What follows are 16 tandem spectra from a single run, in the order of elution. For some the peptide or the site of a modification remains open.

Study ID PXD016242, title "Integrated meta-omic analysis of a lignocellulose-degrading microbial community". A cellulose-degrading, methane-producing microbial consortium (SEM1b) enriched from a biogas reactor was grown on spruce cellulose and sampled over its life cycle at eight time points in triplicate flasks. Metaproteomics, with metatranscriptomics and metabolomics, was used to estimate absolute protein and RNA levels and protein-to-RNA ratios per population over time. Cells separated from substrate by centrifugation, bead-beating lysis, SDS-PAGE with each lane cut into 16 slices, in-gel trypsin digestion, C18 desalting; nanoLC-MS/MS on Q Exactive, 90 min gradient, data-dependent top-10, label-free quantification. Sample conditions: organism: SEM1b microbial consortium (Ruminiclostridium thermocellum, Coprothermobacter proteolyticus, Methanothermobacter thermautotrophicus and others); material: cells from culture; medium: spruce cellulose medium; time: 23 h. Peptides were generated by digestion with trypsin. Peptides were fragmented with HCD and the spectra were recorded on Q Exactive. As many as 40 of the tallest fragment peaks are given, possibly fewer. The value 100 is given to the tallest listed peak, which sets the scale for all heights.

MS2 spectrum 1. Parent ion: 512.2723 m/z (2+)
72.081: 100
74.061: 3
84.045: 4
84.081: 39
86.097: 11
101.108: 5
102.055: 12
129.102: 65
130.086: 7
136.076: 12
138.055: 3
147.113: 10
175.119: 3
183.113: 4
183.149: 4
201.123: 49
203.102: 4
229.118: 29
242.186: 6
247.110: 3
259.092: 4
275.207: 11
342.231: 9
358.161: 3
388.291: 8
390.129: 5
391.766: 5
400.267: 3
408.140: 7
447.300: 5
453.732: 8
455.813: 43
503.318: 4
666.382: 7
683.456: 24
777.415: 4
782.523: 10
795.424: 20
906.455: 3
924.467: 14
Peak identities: 147.113 is y1 | 275.207 is y2 | 388.291 is y3 | 503.318 is y4 | 666.382 is y5 | 795.424 is y6 | 924.467 is y7 | 229.118 is b2 | 358.161 is b3 | 129.102 is y1-H2O | 130.086 is y1-NH3 | 777.415 is y6-H2O | 906.455 is y7-H2O | 453.732 is y7-H2O++ | 201.123 is a2 | 242.186 is int. LK | 259.092 is int. EE | 390.129 is int. EYN[+0.9840]-H2O | 408.140 is int. EYN[+0.9840] | 72.081 is imm(V) | 84.045 is imm(E-H2O) | 84.081 is imm(K-NH3) | 86.097 is imm(L/I) | 101.108 is imm(K) | 102.055 is imm(E) | 136.076 is imm(Y)
Candidate peptides: {"VEEYN[+0.9840]LKK": "very strong"}
Modified residues: deamidation on N5; Measured neutral mass: 1022.530 Da

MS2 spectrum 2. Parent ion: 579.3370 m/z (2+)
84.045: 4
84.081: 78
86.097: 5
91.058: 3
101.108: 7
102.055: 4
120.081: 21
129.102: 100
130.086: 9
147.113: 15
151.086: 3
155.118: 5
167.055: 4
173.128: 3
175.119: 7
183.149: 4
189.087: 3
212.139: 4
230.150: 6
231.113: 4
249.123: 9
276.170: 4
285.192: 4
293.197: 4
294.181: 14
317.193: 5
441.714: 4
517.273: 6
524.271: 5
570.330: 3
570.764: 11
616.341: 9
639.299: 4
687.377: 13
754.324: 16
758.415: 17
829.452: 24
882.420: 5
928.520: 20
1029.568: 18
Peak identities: 175.119 is y1 | 317.193 is y3 | 517.273 is y5 | 616.341 is y6 | 687.377 is y7 | 758.415 is y8 | 829.452 is y9 | 928.520 is y10 | 1029.568 is y11 | 230.150 is b2 | 212.139 is b2-H2O | 101.108 is a1 | 570.330 is p-H2O++ | 84.045 is imm(E-H2O) | 84.081 is imm(K-NH3) | 102.055 is imm(E)
Candidate peptides: {"KTVAAAVAEAAR": "very strong"}
Modified residues: none; Measured neutral mass: 1156.659 Da; Cleavage: one end was not made by the enzyme

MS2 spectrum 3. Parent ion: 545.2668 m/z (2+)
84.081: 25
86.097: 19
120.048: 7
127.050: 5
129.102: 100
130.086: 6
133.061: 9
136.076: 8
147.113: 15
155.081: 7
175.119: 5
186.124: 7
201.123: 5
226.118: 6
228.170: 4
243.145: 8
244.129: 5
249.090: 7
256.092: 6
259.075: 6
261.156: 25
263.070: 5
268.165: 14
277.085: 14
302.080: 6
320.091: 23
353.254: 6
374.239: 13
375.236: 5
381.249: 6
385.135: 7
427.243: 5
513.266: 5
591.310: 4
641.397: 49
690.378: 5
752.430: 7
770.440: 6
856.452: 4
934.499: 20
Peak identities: 147.113 is y1 | 261.156 is y2 | 374.239 is y3 | 641.397 is y6 | 770.440 is y7 | 320.091 is b3 | 129.102 is y1-H2O | 130.086 is y1-NH3 | 243.145 is y2-H2O | 244.129 is y2-NH3 | 256.092 is b3-CH4SO | 302.080 is b3-H2O | 385.135 is b4-CH4SO | 513.266 is p-CH4SO++ | 268.165 is int. PGI | 381.249 is int. PGII | 84.081 is imm(K-NH3) | 86.097 is imm(L/I)
Candidate peptides: {"GDM[+15.9949]Q[+0.9840]PGIINK": "very strong"}
Modified residues: oxidation on M3 and deamidation on Q4; Measured neutral mass: 1088.519 Da

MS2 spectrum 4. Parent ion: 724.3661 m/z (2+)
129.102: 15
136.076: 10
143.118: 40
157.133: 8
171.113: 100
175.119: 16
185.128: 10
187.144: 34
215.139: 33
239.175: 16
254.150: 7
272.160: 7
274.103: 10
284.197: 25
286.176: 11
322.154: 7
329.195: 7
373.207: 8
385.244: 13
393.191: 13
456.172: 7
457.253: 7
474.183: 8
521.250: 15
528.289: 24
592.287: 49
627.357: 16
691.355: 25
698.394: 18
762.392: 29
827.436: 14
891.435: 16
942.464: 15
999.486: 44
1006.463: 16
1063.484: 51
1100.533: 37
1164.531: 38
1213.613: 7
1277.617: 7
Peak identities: 175.119 is y1 | 322.154 is y2 | 393.191 is y3 | 521.250 is y4 | 592.287 is y5 | 691.355 is y6 | 762.392 is y7 | 891.435 is y8 | 1006.463 is y9 | 1063.484 is y10 | 1164.531 is y11 | 1277.617 is y12 | 171.113 is b2 | 284.197 is b3 | 385.244 is b4 | 329.195 is y3-CH4SO | 457.253 is y4-CH4SO | 528.289 is y5-CH4SO | 627.357 is y6-CH4SO | 698.394 is y7-CH4SO | 827.436 is y8-CH4SO | 942.464 is y9-CH4SO | 999.486 is y10-CH4SO | 1100.533 is y11-CH4SO | 1213.613 is y12-CH4SO | 143.118 is a2 | 157.133 is int. AL-CO | 185.128 is int. AL | 187.144 is int. LT-CO | 215.139 is int. LT | 254.150 is int. LTG-H2O | 272.160 is int. LTG | 274.103 is int. TGN[+0.9840] | 286.176 is int. ALT
Candidate peptides: {"VALTGN[+0.9840]EAVAQAM[+15.9949]R": "very strong"}
Modified residues: deamidation on N6 and oxidation on M13; Measured neutral mass: 1446.718 Da

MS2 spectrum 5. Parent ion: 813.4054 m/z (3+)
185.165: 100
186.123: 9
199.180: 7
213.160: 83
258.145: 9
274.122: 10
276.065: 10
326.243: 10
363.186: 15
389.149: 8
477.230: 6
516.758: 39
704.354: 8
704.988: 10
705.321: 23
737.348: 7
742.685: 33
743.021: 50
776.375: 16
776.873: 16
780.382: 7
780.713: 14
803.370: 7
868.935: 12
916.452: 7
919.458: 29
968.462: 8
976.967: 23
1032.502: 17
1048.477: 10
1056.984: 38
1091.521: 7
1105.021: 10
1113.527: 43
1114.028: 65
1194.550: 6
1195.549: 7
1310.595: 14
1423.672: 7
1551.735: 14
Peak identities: 363.186 is y3 | 477.230 is y4 | 704.354 is y6 | 1032.502 is y9 | 516.758 is y9++ | 1310.595 is y11 | 1423.672 is y12 | 1551.735 is y14 | 776.375 is y14++ | 868.935 is y15++ | 919.458 is y16++ | 976.967 is y17++ | 1056.984 is y18++ | 704.988 is y18+++ | 1113.527 is y19++ | 742.685 is y19+++ | 780.382 is y20+++ | 213.160 is b2 | 326.243 is b3 | 258.145 is y2-H2O | 968.462 is y17-NH3++ | 1048.477 is y18-NH3++ | 1105.021 is y19-NH3++ | 185.165 is a2 | 274.122 is int. LC[+57.0215] | 276.065 is int. C[+57.0215]D | 389.149 is int. LC[+57.0215]D | 705.321 is y18+++ iso1 | 743.021 is y19+++ iso1 | 776.873 is y14++ iso1 | 780.713 is y20+++ iso1 | 1114.028 is y19++ iso1
Candidate peptides: {"VILC[+57.0215]DTK[+57.0215]GAIYDGRDNLNSEK": "moderate"}
Measured neutral mass: 2437.194 Da

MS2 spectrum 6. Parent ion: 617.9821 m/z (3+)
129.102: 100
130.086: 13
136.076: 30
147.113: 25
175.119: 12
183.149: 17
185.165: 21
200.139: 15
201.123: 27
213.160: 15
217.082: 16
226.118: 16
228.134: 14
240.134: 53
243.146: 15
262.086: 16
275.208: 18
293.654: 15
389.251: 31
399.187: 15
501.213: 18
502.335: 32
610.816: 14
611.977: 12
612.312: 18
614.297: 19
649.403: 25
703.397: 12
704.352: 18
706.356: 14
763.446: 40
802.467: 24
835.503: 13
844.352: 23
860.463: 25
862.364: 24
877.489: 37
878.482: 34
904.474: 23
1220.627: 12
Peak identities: 147.113 is y1 | 275.208 is y2 | 389.251 is y3 | 502.335 is y4 | 649.403 is y5 | 763.446 is y6 | 877.489 is y7 | 1220.627 is y10 | 610.816 is y10++ | 862.364 is b7 | 129.102 is y1-H2O | 130.086 is y1-NH3 | 860.463 is y7-NH3 | 240.134 is b2-H2O | 501.213 is b4-H2O | 614.297 is b5-H2O | 844.352 is b7-H2O | 611.977 is p-H2O+++ | 200.139 is int. NI-CO | 228.134 is int. NI | 243.146 is int. NK | 262.086 is int. M[+15.9949]N | 612.312 is p-H2O+++ iso1
Candidate peptides: {"EKM[+15.9949]NIN[+0.9840]DINNFLNKK": "strong"}
Modified residues: oxidation on M3 and deamidation on N6; Measured neutral mass: 1850.924 Da

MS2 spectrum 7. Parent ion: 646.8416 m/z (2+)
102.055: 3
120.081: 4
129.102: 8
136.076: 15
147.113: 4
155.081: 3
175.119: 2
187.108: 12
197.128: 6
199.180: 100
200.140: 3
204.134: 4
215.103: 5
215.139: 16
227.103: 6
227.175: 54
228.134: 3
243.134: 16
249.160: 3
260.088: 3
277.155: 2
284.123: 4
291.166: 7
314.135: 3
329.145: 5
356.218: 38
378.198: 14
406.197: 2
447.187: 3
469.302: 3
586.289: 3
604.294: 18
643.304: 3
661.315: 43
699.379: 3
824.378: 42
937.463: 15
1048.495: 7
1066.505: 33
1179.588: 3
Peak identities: -
Candidate peptides: unidentified
Measured neutral mass: 1291.669 Da

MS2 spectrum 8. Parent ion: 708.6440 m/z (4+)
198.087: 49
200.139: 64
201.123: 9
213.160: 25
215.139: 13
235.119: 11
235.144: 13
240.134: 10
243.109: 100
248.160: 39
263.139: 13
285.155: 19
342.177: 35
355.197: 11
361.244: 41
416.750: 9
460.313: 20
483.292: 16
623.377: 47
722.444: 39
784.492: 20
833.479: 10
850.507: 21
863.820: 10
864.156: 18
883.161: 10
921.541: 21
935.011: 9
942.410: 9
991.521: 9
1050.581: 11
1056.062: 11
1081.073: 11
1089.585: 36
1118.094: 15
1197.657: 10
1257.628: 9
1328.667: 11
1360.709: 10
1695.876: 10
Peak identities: 248.160 is y2 | 361.244 is y3 | 460.313 is y4 | 623.377 is y5 | 722.444 is y6 | 850.507 is y7 | 921.541 is y8 | 1050.581 is y9 | 1197.657 is y10 | 1360.709 is y11 | 1695.876 is y14 | 1089.585 is y19++ | 863.820 is y23+++ | 243.109 is b2 | 342.177 is b3 | 991.521 is b18++ | 833.479 is y7-NH3 | 416.750 is y7-H2O++ | 1081.073 is y19-NH3++ | 200.139 is int. AK | 201.123 is int. SI | 213.160 is int. VL | 215.139 is int. LT | 235.119 is int. PH | 235.144 is int. VY-CO | 263.139 is int. VY | 355.197 is int. PGSI | 483.292 is int. PGSIK | 864.156 is y23+++ iso1
Candidate peptides: {"[+57.0215]-GQVLAKPGSIKPHTYFEAQVYVLTK": "moderate"}
Measured neutral mass: 2830.547 Da

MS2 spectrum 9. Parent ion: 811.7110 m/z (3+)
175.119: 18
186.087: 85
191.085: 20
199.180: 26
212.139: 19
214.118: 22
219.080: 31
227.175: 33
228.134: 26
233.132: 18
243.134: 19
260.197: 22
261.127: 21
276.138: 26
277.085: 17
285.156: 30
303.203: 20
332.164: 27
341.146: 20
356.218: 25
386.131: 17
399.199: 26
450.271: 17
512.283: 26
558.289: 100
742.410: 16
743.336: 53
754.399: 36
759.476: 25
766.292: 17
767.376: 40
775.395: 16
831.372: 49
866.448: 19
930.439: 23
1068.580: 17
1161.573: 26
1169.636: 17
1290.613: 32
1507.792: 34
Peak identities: 303.203 is y3 | 450.271 is y4 | 831.372 is y7 | 930.439 is y8 | 186.087 is b2 | 285.156 is b3 | 399.199 is b4 | 512.283 is b5
Candidate peptides: {"ANVNIEM[+15.9949]INQGSSEVSM[+31.9898]MFGVK": "very weak", "ANVNIEM[+15.9949]INQGSSEVSMM[+31.9898]FGVK": "very weak"}
Measured neutral mass: 2432.111 Da

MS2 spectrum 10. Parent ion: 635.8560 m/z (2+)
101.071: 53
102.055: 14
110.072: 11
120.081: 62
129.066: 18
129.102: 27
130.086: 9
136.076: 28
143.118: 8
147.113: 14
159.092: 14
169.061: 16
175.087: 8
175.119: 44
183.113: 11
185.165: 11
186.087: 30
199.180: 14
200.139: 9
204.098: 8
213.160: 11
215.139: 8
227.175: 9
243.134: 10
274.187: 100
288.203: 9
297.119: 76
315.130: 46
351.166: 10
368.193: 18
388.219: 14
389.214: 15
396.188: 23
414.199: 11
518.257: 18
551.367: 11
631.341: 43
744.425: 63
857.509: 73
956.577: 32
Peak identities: 175.119 is y1 | 274.187 is y2 | 389.214 is y3 | 518.257 is y4 | 631.341 is y5 | 744.425 is y6 | 857.509 is y7 | 956.577 is y8 | 315.130 is b3 | 414.199 is b4 | 169.061 is b2-H2O | 297.119 is b3-H2O | 396.188 is b4-H2O | 102.055 is a1 | 185.165 is int. VL-CO | 186.087 is int. GQ | 199.180 is int. LL-CO | 213.160 is int. VL | 215.139 is int. LE-CO | 227.175 is int. LL | 243.134 is int. LE | 101.071 is imm(Q)
Candidate peptides: {"EGQVLLLEN[+0.9840]VR": "very strong"}
Modified residues: deamidation on N9; Measured neutral mass: 1269.697 Da

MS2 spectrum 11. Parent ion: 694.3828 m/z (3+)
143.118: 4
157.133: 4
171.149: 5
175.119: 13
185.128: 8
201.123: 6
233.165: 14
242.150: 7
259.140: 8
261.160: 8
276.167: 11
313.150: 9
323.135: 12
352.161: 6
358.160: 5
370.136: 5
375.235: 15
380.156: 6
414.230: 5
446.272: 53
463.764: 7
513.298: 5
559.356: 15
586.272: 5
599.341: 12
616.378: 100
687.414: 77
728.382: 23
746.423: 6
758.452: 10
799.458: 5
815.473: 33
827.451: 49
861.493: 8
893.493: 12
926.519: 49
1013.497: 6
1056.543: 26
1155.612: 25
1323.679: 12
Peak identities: 175.119 is y1 | 276.167 is y2 | 375.235 is y3 | 446.272 is y4 | 559.356 is y5 | 616.378 is y6 | 687.414 is y7 | 758.452 is y8 | 815.473 is y9 | 1056.543 is y12 | 1155.612 is y13 | 599.341 is b5 | 728.382 is b6 | 827.451 is b7 | 414.230 is b7++ | 926.519 is b8 | 463.764 is b8++ | 513.298 is b9++ | 1323.679 is b13 | 259.140 is y2-NH3 | 799.458 is a7 | 157.133 is int. IA-CO | 185.128 is int. IA | 201.123 is int. VT | 242.150 is int. AGI | 358.160 is int. IED
Candidate peptides: {"KIEDIEVVVN[-17.0265]GSGAAGIAVTR": "moderate"}
Measured neutral mass: 2080.127 Da

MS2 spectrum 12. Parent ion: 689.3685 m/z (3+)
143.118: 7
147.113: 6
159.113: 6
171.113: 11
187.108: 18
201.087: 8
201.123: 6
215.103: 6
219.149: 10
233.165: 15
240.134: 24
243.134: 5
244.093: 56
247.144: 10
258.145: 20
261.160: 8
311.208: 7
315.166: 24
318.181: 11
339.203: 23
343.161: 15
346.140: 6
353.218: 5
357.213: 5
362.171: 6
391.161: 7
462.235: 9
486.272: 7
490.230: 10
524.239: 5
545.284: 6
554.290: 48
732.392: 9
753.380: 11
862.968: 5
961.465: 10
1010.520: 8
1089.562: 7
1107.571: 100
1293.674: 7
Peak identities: 147.113 is y1 | 524.239 is y4 | 753.380 is y6 | 1010.520 is y9 | 1107.571 is y10 | 554.290 is y10++ | 1293.674 is y12 | 732.392 is y14++ | 244.093 is b3 | 343.161 is b4 | 490.230 is b5 | 1089.562 is y10-H2O | 545.284 is y10-H2O++ | 315.166 is a4 | 462.235 is a5 | 143.118 is int. IG-CO | 159.113 is int. SV-CO | 171.113 is int. IG | 187.108 is int. SV | 201.123 is int. LS | 215.103 is int. DV | 219.149 is int. VF-CO | 233.165 is int. FI-CO | 240.134 is int. GLS-H2O | 247.144 is int. VF | 258.145 is int. GLS | 261.160 is int. FI | 318.181 is int. FIG | 357.213 is int. GLSV | 362.171 is int. DVF
Candidate peptides: {"GADVFIGLSVPGTVTKDM[+31.9898]VK": "strong"}
Modified residues: dioxidation on M18; Measured neutral mass: 2065.084 Da

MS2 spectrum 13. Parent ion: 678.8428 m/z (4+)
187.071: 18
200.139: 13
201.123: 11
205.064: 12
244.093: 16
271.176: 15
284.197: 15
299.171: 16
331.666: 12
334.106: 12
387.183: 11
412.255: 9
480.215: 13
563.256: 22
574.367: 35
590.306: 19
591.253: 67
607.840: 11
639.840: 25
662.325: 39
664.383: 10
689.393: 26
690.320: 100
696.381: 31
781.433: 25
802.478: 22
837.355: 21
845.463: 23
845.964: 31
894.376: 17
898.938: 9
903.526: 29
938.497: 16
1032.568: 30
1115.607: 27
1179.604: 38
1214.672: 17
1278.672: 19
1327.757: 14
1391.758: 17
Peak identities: 574.367 is y5 | 689.393 is y6 | 802.478 is y7 | 903.526 is y8 | 1032.568 is y9 | 1179.604 is y10 | 590.306 is y10++ | 591.253 is b5 | 690.320 is b6 | 200.139 is y3-NH3++ | 1115.607 is y10-CH4SO | 563.256 is a5 | 662.325 is a6 | 187.071 is int. GE | 244.093 is int. GEG | 284.197 is int. GII | 299.171 is int. GAGI
Candidate peptides: {"DRDGFVMGEGAGIIIM[+15.9949]ETLDSALKR with an M+2 precursor": "weak", "DRDGFVM[+15.9949]GEGAGIIIMETLDSALKR with an M+2 precursor": "very weak"}
Measured neutral mass: 2711.342 Da (M+2 peak)

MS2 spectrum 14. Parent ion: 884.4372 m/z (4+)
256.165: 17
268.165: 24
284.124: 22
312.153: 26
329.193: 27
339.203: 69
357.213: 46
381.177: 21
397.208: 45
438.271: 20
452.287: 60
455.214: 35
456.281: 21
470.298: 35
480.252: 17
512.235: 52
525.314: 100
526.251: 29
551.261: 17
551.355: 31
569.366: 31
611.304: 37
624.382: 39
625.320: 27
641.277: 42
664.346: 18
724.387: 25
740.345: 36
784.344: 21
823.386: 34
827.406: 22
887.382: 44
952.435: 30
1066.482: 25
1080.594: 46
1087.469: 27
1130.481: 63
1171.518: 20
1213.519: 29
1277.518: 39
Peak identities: 397.208 is y3 | 526.251 is y4 | 641.277 is y5 | 740.345 is y6 | 887.382 is y7 | 256.165 is b3 | 357.213 is b4 | 470.298 is b5 | 569.366 is b6 | 1080.594 is b11 | 823.386 is y7-CH4SO | 339.203 is b4-H2O | 452.287 is b5-H2O | 551.355 is b6-H2O | 284.124 is int. GPE | 312.153 is int. PDV | 381.177 is int. PAPD | 455.214 is int. PELD
Candidate peptides: {"AIATIVGPELDIPAPDVGTN[+0.9840]AEIMAWM[+15.9949]VDEYSK with an M+1 precursor": "weak", "AIATIVGPELDIPAPDVGTNAEIMAWM[+15.9949]VDEYSK with an M+2 precursor": "weak"}
Measured neutral mass: 3533.720 Da (M+1 peak)

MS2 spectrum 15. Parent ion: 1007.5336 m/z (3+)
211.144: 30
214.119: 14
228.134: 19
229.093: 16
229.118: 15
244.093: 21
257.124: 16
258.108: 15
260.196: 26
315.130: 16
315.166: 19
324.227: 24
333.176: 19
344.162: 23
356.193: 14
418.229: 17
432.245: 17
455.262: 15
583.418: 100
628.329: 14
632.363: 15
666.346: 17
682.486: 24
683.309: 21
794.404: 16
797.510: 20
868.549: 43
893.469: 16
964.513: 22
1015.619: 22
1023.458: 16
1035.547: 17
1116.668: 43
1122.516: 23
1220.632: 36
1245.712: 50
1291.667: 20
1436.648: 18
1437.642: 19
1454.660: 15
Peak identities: 260.196 is y2 | 583.418 is y5 | 682.486 is y6 | 797.510 is y7 | 868.549 is y8 | 1015.619 is y9 | 1116.668 is y10 | 1245.712 is y11 | 628.329 is b6 | 315.130 is int. EQG | 324.227 is int. PLI
Candidate peptides: {"TVEQGLFDM[+15.9949]PTVLNNVETFAN[+0.9840]VPLIIK with an M+1 precursor": "strong"}
Modified residues: oxidation on M9 and deamidation on N21; Measured neutral mass: 3019.579 Da (M+1 peak)

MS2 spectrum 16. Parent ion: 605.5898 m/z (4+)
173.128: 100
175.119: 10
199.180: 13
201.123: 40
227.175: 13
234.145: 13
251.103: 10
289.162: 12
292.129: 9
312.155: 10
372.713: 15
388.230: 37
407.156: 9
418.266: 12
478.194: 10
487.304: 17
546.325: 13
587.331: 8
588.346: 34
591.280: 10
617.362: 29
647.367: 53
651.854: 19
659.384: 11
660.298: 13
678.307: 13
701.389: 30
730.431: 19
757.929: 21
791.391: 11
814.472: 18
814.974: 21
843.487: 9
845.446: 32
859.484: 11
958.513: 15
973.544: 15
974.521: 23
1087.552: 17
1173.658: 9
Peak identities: 175.119 is y1 | 289.162 is y2 | 388.230 is y3 | 487.304 is y4 | 588.346 is y5 | 659.384 is y6 | 845.446 is y8 | 973.544 is y9 | 1173.658 is y11 | 587.331 is y11++ | 651.854 is y12++ | 701.389 is y13++ | 757.929 is y14++ | 814.472 is y15++ | 201.123 is b2 | 678.307 is b7 | 791.391 is b8 | 660.298 is b7-H2O | 173.128 is a2 | 199.180 is int. II-CO | 227.175 is int. II | 292.129 is int. YGA | 407.156 is int. ADYG | 814.974 is y15++ iso1
Candidate peptides: {"SIADYGAIIIVESLKDAATVVNR with an M+1 precursor": "very strong"}
Modified residues: none; Measured neutral mass: 2418.330 Da (M+1 peak)